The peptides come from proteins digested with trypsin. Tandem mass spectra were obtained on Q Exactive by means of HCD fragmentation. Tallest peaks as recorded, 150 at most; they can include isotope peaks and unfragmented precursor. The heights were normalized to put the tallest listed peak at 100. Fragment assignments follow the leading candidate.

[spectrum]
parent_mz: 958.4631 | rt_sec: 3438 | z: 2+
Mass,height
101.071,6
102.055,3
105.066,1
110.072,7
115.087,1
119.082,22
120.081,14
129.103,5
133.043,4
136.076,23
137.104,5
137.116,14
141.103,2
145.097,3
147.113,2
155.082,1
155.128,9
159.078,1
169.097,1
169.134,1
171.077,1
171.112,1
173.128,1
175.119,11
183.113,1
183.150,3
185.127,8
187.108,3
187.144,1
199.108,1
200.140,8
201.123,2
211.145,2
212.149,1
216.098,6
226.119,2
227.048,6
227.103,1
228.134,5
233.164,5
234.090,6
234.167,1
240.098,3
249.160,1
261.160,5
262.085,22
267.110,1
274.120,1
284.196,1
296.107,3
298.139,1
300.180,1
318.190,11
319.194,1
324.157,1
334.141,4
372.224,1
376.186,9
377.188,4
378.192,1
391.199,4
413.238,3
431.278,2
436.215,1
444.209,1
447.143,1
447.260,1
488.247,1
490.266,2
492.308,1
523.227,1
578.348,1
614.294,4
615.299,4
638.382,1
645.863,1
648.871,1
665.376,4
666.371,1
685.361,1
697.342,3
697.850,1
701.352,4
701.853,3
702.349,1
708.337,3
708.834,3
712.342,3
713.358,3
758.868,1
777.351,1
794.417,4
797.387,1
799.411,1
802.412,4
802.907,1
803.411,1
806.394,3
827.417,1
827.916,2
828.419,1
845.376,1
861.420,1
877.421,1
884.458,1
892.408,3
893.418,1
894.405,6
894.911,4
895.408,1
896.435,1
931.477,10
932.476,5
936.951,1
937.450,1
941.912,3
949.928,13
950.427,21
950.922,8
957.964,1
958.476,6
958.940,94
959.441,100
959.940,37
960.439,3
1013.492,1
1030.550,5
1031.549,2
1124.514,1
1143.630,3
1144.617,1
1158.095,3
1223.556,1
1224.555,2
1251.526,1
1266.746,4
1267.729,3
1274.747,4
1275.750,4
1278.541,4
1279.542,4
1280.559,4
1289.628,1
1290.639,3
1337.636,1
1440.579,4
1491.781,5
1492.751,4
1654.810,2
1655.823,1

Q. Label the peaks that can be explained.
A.
155.128,y1+
318.190,y2+
431.278,y3+
578.348,y4+
665.376,y5+
794.417,y6+
931.477,y7+
1030.550,y8+
1143.630,y9+
645.863,y10++
1491.781,y13+
1654.810,y14+
827.916,y14++
262.085,b2+
1251.526,b11+
137.116,y1-H2O+
300.180,y2-H2O+
234.090,a2+
1223.556,a11+
949.928,prec-NH3++
447.260,internal SFLV
102.055,immonium E
110.072,immonium H
120.081,immonium F
133.043,immonium C(cam)
136.076,immonium Y
319.194,y2+ isotope
828.419,y14++ isotope
932.476,y7+ isotope
950.427,prec-NH3++ isotope
950.922,prec-NH3++ 2nd isotope
1031.549,y8+ isotope
1224.555,a11+ isotope
1655.823,y14+ isotope

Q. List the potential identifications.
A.
#1 TC[Carbamidomethyl]YGGSFLVHESFLYK[Label:13C(6)15N(2)] | 0.99

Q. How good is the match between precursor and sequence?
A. Taking 958.4606 as the calculated m/z, the error equals +2.6 ppm.

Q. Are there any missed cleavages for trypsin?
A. None present.

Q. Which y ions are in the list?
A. y1, y2, y3, y4, y5, y6, y7, y8, y9, y10, y13 and y14.

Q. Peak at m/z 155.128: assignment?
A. m/z 155.128 is identified as y1+, representing the last residue (K), charge 1+.